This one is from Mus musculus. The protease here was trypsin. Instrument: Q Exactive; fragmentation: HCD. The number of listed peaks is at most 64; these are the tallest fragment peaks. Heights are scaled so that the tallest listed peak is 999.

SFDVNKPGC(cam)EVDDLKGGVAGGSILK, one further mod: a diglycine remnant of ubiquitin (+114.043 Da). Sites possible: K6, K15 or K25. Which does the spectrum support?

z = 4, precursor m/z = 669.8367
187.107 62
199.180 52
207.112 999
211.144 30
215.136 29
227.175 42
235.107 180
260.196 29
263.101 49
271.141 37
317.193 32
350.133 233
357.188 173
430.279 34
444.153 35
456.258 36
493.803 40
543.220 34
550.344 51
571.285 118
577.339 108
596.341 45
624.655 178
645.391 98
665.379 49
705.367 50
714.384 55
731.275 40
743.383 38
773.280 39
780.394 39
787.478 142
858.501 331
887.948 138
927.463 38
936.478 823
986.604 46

The peptide is SFDVNK(gg)PGC(cam)EVDDLKGGVAGGSILK, with the modification on K6. Evidence: y12++ at 550.344, y19+++ at 624.655 and y18++ at 887.948. Fits K6. Does not fit K15. Agreement with y19+++ at 624.655, y7+ at 645.391 and y18++ at 887.948 is found for K6 but not for K25.

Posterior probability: 99%
What each peak is: y2+ (260.196), y7+ (645.391), y10+ (858.501), y11+ (986.604), y11++ (493.803), y12++ (550.344), y18++ (887.948), y19++ (936.478), y19+++ (624.655), y20+++ (705.367), y21+++ (743.383), b2+ (235.107), b3+ (350.133), a2+ (207.112), int. IL-CO (199.180), int. IL (227.175), int. FD (263.101), int. NK(gg) (357.188), int. PGC(cam)E (444.153), int. VNK(gg) (456.258), int. PGC(cam)EV (543.220), int. DVNK(gg) (571.285)